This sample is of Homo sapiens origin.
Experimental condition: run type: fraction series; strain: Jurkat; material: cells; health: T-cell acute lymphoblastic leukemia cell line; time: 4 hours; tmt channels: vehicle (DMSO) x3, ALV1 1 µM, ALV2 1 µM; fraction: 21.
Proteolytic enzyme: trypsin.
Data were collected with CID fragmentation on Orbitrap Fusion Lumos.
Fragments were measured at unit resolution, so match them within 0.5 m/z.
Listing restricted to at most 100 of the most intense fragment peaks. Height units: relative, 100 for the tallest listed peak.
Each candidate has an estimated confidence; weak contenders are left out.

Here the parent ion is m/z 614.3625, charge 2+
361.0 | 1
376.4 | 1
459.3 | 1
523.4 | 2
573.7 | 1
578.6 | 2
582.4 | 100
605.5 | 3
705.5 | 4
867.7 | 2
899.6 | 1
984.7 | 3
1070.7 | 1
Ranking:
#1 (tmt)-GFGM(ox)TLK(tmt) [possible]
Fragment matches:
- y1, 376.4
- precursor-H2O++, 605.5